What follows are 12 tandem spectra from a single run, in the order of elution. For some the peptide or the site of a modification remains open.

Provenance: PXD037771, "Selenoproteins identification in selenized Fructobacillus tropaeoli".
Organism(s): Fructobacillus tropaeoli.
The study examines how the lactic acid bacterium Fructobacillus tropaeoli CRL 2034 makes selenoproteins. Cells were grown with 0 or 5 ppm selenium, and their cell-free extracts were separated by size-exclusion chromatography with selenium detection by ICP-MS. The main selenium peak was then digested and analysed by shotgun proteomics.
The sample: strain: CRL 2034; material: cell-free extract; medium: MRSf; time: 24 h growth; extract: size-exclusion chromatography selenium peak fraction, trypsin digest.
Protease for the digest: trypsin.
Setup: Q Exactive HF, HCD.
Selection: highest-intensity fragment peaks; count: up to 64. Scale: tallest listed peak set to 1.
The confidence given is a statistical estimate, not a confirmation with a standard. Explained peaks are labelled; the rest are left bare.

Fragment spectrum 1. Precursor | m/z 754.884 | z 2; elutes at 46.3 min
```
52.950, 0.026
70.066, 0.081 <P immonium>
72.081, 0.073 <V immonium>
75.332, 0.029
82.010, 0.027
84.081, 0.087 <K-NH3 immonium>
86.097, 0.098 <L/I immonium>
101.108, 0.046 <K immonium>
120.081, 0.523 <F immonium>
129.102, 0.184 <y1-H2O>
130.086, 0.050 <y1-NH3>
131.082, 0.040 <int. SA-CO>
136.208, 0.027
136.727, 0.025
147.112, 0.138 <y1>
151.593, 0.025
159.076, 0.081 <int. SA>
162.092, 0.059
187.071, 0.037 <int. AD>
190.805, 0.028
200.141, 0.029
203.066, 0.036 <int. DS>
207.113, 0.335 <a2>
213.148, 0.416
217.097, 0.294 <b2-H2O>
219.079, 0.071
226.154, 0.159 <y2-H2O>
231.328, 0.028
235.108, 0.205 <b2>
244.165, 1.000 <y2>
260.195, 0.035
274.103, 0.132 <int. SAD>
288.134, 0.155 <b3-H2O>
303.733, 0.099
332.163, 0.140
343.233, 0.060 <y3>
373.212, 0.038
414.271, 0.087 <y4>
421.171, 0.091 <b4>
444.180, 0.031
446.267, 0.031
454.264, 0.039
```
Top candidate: FSADSTGQTSIAVPK
Conf.: 90%
Monoisotopic mass: 1507.7518 Da
Share of listed intensity explained: 77%

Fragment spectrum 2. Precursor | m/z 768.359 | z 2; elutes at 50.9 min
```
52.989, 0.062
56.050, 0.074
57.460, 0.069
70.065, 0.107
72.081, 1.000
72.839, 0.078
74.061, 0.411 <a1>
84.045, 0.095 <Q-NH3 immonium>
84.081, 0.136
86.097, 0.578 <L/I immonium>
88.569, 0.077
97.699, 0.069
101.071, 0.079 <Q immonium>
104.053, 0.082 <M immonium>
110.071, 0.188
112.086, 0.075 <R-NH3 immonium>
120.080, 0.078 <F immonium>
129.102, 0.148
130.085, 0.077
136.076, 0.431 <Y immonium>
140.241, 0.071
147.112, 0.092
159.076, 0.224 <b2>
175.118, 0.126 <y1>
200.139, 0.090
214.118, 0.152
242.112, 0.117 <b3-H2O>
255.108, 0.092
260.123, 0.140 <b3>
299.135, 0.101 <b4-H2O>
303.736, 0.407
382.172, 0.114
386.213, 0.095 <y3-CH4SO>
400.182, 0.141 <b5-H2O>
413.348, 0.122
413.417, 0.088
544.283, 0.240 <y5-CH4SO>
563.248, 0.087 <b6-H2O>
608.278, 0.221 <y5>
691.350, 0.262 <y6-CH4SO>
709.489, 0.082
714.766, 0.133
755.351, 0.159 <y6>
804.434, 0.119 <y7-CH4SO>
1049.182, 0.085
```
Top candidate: TGTGTYSIFGTQM(ox)R
Conf.: 90%
Monoisotopic mass: 1534.7086 Da
Share of listed intensity explained: 52%
Protein match: Thymidylate synthase (thyA, A0ABM9MZU8)

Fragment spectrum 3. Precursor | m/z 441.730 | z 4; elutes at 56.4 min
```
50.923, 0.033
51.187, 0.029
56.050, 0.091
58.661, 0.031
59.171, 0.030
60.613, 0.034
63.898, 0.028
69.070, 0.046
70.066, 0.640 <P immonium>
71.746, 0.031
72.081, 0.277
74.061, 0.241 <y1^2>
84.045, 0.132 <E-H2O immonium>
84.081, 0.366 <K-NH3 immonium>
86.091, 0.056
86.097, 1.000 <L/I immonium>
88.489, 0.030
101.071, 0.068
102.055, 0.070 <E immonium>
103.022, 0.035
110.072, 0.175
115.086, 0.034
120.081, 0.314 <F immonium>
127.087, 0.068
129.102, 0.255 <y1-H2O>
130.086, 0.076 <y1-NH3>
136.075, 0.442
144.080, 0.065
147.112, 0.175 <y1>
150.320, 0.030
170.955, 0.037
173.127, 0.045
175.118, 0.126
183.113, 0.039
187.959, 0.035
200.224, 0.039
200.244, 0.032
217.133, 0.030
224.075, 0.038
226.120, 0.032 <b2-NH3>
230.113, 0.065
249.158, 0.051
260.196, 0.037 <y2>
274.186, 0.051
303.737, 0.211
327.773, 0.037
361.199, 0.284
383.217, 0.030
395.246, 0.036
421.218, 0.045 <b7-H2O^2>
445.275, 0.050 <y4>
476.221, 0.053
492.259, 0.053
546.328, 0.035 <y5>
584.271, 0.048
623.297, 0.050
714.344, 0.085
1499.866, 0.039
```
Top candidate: KNDFEKPMDLTNAIK
Conf.: 90%
Monoisotopic mass: 1762.8924 Da
Share of listed intensity explained: 52%
Protein match: D-alanine--D-alanyl carrier protein ligase (dltA, A0ABN9YRP7)

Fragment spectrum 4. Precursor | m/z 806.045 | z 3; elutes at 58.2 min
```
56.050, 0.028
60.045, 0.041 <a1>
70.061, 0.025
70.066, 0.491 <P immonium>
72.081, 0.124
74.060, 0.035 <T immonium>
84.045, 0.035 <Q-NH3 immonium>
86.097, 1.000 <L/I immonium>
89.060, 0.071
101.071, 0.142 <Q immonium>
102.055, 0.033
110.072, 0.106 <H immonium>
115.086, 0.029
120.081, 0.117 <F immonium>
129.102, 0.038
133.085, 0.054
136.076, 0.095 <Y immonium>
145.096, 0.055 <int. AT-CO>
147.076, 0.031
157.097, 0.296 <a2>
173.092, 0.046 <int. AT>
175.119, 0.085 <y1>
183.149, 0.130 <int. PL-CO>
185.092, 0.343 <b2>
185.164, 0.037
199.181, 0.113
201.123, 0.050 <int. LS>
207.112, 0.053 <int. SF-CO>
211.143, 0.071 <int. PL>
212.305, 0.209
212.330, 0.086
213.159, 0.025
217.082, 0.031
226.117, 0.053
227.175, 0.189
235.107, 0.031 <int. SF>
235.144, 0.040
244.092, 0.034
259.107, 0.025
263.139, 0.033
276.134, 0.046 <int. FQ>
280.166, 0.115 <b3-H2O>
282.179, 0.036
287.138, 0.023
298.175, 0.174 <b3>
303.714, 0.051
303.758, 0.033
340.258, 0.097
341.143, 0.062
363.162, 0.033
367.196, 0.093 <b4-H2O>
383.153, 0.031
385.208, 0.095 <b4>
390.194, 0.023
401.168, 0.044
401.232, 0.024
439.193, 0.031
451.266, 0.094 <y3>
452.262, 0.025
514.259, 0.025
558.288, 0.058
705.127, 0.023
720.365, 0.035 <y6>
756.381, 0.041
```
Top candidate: SPLSFQYSQATAHDYGPDLYR
Conf.: 90%
Monoisotopic mass: 2415.1131 Da
Share of listed intensity explained: 66%
Protein match: LytR-Cps2A-Psr (LCP) family (Peptidoglyca n teichoic acid transferase) (Cps2a) (FTRO_0041500, A0A3F3H9F5)

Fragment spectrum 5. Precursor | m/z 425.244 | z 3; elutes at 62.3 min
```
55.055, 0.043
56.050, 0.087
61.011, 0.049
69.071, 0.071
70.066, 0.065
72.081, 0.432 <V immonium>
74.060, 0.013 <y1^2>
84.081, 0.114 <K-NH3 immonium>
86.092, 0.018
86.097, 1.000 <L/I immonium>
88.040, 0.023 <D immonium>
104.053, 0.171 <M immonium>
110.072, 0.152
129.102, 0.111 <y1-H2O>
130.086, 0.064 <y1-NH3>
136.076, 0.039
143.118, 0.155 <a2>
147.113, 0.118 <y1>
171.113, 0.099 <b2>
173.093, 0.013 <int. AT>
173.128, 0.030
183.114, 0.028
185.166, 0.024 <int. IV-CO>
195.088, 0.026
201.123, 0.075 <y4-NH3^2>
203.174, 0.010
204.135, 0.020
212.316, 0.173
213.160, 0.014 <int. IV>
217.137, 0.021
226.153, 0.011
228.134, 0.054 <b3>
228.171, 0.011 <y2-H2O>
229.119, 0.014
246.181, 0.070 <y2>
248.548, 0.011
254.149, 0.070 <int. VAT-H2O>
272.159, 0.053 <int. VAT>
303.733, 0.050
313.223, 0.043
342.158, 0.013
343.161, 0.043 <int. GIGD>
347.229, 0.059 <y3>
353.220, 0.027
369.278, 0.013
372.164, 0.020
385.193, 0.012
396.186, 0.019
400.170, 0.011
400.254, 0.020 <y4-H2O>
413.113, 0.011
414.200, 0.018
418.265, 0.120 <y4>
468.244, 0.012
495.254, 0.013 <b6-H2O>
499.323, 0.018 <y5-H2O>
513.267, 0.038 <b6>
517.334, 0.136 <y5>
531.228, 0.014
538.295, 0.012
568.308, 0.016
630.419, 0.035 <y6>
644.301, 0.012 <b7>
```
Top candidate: VAGIGDMIVATVK
Conf.: 99%
Monoisotopic mass: 1272.7112 Da
Share of listed intensity explained: 73%
Protein match: Large ribosomal subunit protein uL14 (rplN, A0A3F3H444)

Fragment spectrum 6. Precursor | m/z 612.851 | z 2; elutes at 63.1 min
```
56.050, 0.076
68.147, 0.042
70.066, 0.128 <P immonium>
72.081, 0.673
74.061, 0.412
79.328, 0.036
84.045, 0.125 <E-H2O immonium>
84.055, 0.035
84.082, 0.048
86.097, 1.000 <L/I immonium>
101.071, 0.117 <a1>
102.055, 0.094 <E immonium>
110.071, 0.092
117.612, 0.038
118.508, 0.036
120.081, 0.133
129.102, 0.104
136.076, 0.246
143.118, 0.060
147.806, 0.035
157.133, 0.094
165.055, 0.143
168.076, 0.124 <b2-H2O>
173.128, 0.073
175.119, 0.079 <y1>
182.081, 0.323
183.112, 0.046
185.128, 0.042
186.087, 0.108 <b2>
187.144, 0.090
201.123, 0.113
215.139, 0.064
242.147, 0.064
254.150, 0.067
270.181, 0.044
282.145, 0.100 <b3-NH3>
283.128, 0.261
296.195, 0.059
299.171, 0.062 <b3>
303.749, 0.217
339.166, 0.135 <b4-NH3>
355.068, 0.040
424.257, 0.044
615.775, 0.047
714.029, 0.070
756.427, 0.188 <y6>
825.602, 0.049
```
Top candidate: QGIGIPELLER
Conf.: 90%
Monoisotopic mass: 1223.6874 Da
Share of listed intensity explained: 36%
Protein match: Elongation factor 4 (lepA, A0A3F3HCZ3)

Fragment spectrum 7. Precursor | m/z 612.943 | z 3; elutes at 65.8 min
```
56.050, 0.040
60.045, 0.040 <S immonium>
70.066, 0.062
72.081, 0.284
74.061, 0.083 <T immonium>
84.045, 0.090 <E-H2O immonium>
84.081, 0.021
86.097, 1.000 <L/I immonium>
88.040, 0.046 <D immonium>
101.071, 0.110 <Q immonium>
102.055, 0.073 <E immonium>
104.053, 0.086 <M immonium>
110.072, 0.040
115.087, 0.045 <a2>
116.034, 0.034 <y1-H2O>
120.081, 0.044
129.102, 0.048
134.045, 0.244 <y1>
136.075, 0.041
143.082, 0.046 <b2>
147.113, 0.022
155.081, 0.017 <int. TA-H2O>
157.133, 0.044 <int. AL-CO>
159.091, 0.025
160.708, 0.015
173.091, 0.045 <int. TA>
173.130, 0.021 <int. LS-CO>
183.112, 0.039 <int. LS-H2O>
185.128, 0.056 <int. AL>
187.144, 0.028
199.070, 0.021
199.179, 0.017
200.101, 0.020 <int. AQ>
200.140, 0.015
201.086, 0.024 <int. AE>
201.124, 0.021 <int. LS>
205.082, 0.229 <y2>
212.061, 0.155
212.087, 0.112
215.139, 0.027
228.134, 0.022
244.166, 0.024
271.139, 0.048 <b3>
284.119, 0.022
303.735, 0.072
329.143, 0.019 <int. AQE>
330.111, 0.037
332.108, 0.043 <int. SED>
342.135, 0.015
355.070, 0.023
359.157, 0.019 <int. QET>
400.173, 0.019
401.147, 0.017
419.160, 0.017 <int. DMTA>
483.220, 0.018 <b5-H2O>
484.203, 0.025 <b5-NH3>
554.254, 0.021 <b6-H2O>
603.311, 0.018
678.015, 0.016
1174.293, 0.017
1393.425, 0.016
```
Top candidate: AAQETAEALSEDMTALAD
Conf.: 60%

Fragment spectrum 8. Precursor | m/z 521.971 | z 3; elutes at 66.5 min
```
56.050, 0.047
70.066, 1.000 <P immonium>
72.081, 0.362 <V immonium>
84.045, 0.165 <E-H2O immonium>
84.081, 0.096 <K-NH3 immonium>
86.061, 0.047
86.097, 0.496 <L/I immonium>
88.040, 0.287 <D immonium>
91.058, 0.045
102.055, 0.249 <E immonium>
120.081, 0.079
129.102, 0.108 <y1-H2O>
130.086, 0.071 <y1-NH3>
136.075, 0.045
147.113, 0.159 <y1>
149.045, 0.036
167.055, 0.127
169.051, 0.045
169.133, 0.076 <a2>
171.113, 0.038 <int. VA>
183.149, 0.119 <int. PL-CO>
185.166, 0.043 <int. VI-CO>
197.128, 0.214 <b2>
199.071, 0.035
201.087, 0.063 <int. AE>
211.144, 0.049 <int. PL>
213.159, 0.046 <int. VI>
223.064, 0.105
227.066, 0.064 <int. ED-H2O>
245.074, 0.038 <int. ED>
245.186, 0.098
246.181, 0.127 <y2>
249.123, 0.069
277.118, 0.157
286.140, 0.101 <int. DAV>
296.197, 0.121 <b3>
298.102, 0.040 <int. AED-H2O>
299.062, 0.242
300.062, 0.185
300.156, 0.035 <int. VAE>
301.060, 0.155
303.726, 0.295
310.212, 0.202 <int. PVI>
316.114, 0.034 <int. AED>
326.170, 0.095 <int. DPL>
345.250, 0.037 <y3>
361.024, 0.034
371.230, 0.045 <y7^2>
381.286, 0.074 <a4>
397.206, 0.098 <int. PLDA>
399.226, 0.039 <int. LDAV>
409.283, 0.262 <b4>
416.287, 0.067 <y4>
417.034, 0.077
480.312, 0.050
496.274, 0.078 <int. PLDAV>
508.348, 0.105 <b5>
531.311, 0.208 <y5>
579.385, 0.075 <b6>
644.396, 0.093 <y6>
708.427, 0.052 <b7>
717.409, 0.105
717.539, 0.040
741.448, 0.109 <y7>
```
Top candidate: VPVIVAEDPLDAVVK
Conf.: 99%
Monoisotopic mass: 1562.8920 Da
Share of listed intensity explained: 73%
Protein match: Cell shape-determining protein MreB (mreB, A0ABM9MQR5)

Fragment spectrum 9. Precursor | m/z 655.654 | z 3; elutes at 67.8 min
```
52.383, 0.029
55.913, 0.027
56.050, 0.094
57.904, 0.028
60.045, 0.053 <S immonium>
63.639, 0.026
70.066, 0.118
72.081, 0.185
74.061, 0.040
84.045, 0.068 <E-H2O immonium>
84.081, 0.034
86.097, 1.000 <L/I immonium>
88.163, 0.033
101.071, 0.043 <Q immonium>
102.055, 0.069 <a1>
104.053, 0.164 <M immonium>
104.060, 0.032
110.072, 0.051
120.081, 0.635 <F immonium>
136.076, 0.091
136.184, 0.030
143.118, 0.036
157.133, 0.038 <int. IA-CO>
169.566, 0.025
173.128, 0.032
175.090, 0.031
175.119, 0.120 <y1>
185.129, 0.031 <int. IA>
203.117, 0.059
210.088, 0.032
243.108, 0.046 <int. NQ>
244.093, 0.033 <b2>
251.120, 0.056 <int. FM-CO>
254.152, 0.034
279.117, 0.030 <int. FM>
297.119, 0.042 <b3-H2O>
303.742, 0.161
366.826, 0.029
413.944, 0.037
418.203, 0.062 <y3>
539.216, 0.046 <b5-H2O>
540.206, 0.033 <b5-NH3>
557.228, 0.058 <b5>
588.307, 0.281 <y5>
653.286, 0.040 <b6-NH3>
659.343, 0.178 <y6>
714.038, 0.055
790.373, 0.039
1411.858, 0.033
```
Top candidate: ENANQIASSLFMAGLQDR
Conf.: 90%
Monoisotopic mass: 1963.9422 Da
Share of listed intensity explained: 69%

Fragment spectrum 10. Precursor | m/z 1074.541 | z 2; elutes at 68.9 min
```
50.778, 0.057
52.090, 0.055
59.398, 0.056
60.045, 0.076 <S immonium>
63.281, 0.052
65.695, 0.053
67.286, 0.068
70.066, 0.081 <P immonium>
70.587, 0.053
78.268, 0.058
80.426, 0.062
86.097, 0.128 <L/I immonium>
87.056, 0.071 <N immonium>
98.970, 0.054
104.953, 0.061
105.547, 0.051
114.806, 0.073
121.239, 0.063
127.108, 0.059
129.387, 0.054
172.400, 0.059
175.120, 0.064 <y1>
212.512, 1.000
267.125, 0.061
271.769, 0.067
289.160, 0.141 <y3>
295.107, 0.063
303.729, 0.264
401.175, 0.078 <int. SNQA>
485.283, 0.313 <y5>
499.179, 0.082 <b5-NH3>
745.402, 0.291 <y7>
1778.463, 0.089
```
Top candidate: ADSNQALTINIFDPYPVGGR
Conf.: 60%

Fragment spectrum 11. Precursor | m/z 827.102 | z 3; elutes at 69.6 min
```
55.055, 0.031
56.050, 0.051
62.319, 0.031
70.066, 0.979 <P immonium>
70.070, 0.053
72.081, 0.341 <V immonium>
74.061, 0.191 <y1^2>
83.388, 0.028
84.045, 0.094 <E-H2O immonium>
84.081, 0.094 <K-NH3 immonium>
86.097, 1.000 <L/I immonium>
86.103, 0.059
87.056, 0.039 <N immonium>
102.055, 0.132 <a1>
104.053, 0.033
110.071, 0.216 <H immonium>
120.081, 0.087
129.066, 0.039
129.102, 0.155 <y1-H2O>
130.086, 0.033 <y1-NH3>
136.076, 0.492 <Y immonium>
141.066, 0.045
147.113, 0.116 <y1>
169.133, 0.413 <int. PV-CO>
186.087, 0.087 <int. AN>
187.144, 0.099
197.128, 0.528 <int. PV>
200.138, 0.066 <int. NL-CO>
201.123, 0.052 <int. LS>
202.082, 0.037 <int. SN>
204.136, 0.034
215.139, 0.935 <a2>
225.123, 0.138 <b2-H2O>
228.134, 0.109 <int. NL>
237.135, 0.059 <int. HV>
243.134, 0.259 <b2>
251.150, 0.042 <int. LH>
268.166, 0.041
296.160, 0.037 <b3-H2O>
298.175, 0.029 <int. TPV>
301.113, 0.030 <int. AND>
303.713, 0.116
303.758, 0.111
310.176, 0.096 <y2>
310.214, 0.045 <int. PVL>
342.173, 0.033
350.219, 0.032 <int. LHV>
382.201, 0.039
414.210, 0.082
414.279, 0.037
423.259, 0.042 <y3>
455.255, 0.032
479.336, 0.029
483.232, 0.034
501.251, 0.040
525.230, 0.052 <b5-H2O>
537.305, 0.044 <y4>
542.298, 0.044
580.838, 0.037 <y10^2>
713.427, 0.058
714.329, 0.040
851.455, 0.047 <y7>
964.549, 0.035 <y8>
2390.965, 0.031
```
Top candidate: ELANDYLHVYTPVLSNLNLYK
Conf.: 90%
Monoisotopic mass: 2478.2795 Da
Share of listed intensity explained: 84%
Protein match: Threonine--tRNA ligase (thrS, A0A3F3GWV5)

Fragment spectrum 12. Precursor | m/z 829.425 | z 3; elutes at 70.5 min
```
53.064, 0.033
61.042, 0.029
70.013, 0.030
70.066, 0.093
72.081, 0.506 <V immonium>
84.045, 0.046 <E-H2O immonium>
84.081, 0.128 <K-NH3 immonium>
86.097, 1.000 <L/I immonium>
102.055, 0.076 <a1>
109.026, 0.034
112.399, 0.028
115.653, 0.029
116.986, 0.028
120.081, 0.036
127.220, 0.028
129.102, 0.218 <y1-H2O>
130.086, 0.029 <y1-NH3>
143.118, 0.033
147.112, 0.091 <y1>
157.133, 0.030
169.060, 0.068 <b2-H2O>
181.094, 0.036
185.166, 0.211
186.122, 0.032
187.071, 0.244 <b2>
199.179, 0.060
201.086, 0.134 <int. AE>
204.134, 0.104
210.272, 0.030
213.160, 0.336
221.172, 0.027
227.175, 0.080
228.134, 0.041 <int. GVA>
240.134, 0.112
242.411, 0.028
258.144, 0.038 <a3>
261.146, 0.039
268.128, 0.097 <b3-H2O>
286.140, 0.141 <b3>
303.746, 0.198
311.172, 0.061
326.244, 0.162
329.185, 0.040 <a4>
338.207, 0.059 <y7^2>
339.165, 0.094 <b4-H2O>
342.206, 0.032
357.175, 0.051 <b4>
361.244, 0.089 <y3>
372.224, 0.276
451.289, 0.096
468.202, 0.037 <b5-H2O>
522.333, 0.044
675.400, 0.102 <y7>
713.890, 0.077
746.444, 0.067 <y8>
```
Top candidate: EGVAEADANELKEALEAAGASVTLK
Conf.: 90%
Monoisotopic mass: 2485.2548 Da
Share of listed intensity explained: 58%
Protein match: Large ribosomal subunit protein bL12 (rplL, A0A3F3H2B6)